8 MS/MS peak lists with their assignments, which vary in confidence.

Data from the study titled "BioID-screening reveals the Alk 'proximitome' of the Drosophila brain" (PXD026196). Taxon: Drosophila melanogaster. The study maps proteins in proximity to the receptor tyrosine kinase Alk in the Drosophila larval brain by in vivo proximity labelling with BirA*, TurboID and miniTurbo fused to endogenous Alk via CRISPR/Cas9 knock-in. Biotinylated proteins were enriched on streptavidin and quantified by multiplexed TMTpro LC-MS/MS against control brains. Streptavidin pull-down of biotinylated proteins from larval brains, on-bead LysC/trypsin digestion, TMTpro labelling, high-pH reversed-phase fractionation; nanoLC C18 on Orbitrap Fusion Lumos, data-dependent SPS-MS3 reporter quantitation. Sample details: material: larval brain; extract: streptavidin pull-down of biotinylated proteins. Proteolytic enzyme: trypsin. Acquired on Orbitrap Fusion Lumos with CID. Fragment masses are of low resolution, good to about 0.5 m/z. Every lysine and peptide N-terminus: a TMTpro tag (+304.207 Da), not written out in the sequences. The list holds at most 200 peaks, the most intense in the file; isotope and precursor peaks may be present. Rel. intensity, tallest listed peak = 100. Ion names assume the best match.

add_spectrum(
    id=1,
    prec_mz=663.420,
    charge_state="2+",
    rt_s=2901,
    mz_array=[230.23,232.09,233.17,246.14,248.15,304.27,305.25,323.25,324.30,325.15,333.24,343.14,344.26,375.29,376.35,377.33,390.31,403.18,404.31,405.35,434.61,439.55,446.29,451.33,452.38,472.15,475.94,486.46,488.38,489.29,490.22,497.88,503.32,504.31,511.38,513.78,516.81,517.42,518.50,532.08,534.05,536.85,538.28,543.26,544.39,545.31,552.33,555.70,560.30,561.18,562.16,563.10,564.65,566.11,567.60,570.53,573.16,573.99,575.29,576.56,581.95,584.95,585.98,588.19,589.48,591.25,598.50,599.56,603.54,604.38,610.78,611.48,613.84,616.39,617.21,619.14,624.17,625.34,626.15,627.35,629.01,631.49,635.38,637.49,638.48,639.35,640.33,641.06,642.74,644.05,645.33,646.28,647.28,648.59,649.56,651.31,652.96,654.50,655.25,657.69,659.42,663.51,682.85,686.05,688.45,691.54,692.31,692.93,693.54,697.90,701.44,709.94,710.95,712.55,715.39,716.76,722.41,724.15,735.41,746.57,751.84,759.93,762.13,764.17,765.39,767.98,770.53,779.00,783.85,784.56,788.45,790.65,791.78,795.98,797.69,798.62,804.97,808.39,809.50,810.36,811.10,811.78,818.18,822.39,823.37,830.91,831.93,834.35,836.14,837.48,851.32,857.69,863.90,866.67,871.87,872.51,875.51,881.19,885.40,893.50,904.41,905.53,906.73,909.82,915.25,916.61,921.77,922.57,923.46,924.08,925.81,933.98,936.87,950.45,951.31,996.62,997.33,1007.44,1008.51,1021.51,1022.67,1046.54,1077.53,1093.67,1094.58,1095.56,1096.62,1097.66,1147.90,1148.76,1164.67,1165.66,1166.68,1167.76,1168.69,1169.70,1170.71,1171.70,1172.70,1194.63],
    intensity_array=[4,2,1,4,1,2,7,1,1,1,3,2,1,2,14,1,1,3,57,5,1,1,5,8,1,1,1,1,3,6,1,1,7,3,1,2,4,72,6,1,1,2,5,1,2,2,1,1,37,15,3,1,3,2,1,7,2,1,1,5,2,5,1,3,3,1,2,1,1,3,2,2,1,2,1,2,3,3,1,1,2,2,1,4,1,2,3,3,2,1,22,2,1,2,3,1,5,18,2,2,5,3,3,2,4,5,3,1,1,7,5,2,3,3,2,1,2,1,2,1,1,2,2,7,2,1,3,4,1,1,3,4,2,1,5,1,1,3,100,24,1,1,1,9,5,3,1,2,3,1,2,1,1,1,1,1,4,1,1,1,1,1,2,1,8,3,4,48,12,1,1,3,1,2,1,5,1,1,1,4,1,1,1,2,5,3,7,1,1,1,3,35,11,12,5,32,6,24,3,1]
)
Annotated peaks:
ion	m/z
y1+	451.33
y2+	538.28
y3+	625.34
y5+	809.50
y6+	922.57
b1+	404.31
b2+	517.42
b4+	701.44
b5+	788.45
b6+	875.51
b5-H2O+	770.53
a1+	376.35
prec-H2O++	654.50
y1+ isotope	452.38
b2+ isotope	518.50
y3+ isotope	626.15
y5+ isotope	810.36
y6+ isotope	923.46
Possible sequences: {"VIPSSSK": "90%"}
Precursor neutral mass: 1324.825 Da

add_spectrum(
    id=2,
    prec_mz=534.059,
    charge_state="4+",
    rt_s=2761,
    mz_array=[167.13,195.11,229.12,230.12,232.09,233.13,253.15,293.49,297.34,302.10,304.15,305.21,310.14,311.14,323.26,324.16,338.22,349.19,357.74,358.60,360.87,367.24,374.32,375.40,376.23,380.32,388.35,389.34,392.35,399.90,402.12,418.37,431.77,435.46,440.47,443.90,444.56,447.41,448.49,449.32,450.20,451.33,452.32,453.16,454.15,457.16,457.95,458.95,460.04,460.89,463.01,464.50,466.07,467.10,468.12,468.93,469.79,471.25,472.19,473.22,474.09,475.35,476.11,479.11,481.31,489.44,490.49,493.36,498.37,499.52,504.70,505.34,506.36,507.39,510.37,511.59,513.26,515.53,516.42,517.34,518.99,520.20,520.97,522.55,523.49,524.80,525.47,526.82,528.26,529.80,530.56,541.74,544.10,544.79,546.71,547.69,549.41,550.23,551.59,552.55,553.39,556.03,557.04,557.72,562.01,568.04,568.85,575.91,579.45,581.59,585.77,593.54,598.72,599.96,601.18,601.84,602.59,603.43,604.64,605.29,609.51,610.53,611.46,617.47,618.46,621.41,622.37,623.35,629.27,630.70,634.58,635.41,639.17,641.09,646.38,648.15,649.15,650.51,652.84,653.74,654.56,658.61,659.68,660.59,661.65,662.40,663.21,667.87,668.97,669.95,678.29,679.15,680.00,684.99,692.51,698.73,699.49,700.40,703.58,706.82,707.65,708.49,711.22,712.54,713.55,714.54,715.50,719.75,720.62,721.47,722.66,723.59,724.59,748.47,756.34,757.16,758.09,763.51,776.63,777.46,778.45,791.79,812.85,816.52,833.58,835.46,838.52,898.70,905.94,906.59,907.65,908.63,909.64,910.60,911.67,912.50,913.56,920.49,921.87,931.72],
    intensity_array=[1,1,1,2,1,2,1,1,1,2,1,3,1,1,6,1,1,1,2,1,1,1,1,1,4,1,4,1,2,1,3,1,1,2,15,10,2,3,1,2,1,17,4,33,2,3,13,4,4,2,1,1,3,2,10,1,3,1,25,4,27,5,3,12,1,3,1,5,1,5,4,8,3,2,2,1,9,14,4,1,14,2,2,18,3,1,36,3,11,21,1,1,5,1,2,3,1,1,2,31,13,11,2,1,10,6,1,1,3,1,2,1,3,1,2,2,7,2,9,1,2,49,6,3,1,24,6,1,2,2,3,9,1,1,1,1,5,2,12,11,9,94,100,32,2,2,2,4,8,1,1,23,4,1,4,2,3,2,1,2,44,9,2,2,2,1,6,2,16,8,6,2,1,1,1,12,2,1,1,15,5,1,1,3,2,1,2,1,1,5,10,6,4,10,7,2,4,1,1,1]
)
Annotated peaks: -
Possible sequences: no reliable match
Precursor neutral mass: 2132.207 Da

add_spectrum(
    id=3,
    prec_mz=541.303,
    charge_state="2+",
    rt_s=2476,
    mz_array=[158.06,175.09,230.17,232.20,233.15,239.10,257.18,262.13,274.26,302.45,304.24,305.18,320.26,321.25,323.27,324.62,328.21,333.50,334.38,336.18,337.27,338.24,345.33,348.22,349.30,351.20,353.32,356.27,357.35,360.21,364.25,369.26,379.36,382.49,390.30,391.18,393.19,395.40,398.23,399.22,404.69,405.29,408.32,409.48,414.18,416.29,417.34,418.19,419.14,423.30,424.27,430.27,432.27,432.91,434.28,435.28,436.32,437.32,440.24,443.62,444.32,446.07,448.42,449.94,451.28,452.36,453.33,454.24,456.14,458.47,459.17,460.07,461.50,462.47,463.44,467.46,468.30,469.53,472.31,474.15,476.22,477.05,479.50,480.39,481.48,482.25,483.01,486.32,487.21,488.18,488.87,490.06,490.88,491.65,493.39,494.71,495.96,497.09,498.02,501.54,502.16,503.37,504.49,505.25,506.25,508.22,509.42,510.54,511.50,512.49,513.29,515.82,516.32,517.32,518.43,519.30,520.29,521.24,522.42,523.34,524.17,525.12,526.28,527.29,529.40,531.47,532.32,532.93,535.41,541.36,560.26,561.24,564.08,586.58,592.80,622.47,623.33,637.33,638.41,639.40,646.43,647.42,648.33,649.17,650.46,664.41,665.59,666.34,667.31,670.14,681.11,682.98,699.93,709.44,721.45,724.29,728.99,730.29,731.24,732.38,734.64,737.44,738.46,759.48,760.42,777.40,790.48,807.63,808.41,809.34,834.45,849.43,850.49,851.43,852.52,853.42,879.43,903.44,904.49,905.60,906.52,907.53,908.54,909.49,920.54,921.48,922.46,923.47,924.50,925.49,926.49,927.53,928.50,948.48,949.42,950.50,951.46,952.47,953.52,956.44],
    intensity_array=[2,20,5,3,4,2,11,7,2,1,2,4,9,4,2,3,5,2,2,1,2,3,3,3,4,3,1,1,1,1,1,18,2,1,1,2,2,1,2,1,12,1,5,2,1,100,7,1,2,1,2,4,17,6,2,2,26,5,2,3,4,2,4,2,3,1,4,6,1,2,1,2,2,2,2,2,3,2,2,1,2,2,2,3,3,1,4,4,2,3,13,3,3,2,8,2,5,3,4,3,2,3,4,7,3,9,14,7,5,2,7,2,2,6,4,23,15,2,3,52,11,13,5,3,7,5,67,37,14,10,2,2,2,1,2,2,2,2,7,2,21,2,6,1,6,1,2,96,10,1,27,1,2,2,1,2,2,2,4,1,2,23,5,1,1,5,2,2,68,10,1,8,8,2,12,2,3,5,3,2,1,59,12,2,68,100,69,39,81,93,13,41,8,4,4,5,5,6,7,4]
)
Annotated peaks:
ion	m/z
y1+	175.09
y3+	345.33
y4+	416.29
y6+	646.43
b1+	436.32
b3+	666.34
b4+	737.44
b5+	808.41
b6+	907.53
y2-NH3+	257.18
y3-NH3+	328.21
b2-H2O+	519.30
b3-H2O+	648.33
a1+	408.32
a2+	509.42
a3+	638.41
prec-H2O++	532.32
y4+ isotope	417.34
b1+ isotope	437.32
y6+ isotope	647.42
b3-H2O+ isotope	649.17
b3+ isotope	667.31
b4+ isotope	738.46
b5+ isotope	809.34
b6+ isotope	908.54
Possible sequences: {"MTEAAVR": "50%"}
Precursor neutral mass: 1080.591 Da

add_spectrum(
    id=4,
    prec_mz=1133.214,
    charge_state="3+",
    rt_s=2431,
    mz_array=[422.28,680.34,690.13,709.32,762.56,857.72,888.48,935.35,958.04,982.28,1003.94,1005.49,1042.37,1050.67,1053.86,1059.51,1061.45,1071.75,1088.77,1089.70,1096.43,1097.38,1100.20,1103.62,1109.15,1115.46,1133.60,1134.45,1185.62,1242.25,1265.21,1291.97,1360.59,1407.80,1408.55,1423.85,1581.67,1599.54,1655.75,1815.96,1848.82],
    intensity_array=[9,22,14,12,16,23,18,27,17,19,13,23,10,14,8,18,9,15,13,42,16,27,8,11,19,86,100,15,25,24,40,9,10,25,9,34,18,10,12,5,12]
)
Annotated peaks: -
Possible sequences: unassigned
Precursor neutral mass: 3396.620 Da

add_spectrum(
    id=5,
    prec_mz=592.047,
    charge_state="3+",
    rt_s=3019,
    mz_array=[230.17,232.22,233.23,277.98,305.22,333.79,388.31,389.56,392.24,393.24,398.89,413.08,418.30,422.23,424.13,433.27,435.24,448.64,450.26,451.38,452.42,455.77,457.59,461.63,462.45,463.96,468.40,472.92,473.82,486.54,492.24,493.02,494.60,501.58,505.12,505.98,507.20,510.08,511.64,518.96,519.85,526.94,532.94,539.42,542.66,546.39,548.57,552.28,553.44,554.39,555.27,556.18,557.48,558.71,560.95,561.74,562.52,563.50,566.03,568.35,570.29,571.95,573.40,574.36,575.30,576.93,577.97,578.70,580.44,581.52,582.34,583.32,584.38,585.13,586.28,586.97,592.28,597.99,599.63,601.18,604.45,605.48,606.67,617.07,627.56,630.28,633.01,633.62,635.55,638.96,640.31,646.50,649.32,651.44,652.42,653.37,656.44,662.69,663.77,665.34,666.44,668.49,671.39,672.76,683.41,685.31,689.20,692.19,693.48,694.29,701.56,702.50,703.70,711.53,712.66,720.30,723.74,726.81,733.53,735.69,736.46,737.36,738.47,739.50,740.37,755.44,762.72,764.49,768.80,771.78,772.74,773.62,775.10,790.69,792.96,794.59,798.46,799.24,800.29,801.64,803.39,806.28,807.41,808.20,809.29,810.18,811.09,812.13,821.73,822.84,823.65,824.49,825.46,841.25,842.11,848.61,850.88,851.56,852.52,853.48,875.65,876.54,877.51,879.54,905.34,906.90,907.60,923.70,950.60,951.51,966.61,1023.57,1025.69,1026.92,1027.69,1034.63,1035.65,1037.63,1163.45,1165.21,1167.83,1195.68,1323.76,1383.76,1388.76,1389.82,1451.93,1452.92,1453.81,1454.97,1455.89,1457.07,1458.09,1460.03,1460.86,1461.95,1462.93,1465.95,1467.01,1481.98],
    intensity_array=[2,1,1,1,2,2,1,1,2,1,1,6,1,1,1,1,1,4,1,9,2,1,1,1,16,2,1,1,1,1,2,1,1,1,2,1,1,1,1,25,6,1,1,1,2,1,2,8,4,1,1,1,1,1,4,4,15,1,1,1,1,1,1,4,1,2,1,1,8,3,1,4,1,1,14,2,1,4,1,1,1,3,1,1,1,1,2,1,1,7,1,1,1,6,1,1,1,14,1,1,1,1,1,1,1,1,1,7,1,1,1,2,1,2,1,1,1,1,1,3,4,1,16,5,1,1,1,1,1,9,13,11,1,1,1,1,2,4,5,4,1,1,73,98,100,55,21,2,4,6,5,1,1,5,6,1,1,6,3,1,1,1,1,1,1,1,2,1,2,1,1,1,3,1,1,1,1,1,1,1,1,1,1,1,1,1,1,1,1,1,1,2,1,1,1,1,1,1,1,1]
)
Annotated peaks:
ion	m/z
y1+	451.38
y2+	580.44
y3+	651.44
y4+	738.47
y5+	851.56
y7++	692.19
b1+	392.24
b3++	462.45
b4++	518.96
b5++	562.52
b6++	597.99
b7++	662.69
prec-H2O+++	586.28
b1+ isotope	393.24
y1+ isotope	452.42
y2+ isotope	581.52
y3+ isotope	652.42
y4+ isotope	739.50
y5+ isotope	852.52
Possible sequences: {"SKVLSAEK": "95%"}
Precursor neutral mass: 1773.119 Da

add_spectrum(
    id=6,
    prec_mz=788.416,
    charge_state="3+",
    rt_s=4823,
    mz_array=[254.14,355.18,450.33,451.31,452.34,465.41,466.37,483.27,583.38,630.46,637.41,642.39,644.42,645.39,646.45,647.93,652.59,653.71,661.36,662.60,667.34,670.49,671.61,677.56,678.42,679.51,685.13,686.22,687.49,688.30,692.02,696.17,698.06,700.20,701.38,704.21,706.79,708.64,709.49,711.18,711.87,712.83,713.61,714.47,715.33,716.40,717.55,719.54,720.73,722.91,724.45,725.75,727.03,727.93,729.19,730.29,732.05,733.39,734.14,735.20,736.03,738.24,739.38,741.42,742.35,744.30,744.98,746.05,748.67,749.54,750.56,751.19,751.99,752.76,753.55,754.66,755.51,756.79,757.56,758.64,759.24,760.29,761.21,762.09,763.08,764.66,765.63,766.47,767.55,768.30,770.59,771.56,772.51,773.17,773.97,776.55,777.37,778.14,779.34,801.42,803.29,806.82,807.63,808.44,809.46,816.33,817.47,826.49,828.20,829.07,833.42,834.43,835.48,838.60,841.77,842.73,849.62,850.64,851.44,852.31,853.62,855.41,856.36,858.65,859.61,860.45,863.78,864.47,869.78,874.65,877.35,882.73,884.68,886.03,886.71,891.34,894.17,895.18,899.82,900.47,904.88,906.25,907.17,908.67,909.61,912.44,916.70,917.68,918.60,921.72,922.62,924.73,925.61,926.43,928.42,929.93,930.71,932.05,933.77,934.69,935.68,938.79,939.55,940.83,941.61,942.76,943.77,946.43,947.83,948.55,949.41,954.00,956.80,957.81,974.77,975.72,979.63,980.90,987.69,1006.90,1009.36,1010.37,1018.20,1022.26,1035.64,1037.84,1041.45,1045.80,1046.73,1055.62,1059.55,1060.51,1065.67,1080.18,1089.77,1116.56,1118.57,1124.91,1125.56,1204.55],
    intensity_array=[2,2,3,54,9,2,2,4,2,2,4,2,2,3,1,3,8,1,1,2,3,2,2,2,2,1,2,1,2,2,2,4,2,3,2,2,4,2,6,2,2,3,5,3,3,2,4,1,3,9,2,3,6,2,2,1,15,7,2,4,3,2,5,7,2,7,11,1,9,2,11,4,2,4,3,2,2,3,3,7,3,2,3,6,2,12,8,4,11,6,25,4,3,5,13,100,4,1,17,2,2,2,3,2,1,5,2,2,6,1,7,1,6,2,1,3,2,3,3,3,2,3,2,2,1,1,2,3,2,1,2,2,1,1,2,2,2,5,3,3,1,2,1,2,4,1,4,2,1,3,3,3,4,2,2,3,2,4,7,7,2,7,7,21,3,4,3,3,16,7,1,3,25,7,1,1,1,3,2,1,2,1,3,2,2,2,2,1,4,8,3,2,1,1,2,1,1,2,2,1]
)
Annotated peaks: -
Possible sequences: unassigned
Precursor neutral mass: 2362.226 Da

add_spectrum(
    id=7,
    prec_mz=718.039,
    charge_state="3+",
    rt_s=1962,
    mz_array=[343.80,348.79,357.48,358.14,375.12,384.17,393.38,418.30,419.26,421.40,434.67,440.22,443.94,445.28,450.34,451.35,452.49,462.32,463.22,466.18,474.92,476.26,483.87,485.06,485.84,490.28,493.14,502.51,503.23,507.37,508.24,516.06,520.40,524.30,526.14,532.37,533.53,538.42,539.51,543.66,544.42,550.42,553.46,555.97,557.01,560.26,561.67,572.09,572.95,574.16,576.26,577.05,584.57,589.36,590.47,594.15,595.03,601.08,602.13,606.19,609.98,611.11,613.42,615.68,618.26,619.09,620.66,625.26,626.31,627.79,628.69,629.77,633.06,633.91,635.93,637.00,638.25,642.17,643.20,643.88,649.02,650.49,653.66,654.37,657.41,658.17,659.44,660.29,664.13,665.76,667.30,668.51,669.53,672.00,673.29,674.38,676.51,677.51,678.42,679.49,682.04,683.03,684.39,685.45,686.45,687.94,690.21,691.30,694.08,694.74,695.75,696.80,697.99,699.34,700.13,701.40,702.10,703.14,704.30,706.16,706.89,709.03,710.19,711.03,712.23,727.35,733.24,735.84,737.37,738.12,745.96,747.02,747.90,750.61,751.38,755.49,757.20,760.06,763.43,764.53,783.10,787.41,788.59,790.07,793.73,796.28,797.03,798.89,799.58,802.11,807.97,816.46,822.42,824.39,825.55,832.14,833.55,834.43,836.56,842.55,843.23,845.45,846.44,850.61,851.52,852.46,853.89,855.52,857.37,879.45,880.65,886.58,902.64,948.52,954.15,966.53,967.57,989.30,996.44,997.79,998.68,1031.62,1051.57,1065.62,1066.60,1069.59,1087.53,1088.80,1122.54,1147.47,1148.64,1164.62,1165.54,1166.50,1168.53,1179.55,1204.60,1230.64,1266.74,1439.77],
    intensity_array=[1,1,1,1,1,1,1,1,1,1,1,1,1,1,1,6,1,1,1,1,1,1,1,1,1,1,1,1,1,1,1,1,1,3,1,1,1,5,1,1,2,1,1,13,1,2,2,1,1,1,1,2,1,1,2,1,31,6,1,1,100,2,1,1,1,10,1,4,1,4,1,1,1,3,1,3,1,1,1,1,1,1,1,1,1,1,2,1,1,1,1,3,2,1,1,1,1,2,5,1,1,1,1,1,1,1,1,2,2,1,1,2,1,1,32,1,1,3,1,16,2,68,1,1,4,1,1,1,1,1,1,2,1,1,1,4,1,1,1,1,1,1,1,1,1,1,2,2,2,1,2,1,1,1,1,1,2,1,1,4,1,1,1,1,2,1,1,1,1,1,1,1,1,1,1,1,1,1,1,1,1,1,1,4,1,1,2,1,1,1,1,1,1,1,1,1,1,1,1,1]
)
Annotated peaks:
ion	m/z
y1+	451.35
y2+	538.42
b8+	1065.62
b9++	561.67
b11++	633.91
b12++	677.51
b4-H2O+	619.09
b8-H2O++	524.30
b12-H2O++	668.51
b14-H2O++	755.49
b15-H2O++	798.89
b16-H2O++	842.55
y1+ isotope	452.49
y2+ isotope	539.51
b8+ isotope	1066.60
Possible sequences: {"SASSNQSVGGSSSSSSK": "90%"}
Precursor neutral mass: 2151.095 Da

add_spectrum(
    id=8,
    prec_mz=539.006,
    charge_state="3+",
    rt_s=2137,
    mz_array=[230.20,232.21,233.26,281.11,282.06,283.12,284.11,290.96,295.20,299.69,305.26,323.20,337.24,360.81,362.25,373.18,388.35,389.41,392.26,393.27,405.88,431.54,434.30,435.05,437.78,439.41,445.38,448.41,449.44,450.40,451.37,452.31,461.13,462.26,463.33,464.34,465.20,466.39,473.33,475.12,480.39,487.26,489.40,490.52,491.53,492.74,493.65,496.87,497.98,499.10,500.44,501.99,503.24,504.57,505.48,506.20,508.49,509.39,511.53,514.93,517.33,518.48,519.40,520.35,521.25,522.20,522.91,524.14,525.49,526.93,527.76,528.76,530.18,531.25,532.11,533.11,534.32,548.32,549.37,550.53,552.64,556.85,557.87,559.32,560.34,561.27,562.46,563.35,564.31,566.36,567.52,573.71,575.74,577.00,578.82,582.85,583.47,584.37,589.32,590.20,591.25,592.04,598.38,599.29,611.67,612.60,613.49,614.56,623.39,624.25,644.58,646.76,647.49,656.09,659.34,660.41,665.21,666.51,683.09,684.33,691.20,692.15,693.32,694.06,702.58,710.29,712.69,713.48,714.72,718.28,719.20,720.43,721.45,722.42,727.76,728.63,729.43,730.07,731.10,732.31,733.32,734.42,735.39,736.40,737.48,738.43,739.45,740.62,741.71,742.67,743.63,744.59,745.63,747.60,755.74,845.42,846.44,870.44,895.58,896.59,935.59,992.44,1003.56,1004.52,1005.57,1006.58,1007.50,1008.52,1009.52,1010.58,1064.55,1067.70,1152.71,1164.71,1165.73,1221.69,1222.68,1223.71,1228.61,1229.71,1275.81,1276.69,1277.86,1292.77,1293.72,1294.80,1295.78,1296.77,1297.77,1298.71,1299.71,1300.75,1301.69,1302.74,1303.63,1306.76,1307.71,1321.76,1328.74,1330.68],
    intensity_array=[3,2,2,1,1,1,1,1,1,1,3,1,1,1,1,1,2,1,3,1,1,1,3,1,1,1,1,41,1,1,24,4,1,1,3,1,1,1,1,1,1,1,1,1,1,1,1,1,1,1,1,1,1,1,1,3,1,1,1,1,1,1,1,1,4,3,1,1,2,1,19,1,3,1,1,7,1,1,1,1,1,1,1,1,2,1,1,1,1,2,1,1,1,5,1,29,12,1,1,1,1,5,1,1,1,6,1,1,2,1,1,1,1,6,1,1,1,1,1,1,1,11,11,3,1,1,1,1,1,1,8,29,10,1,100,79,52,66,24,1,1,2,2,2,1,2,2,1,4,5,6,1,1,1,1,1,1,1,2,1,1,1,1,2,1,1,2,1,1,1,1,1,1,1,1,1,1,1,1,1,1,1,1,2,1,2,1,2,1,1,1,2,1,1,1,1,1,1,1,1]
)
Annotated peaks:
ion	m/z
y1+	451.37
y4+	720.43
y5++	577.00
y6++	612.60
b1+	392.26
b2+	463.33
b3+	895.58
b3++	448.41
b6++	582.85
y1-NH3+	434.30
prec-H2O+++	533.11
b1+ isotope	393.27
y1+ isotope	452.31
b2+ isotope	464.34
y4+ isotope	721.45
b3+ isotope	896.59
Possible sequences: {"SAKPGDK": "95%"}
Protein: IP17216p (RpL23a, A1A6X4) | Precursor neutral mass: 1613.996 Da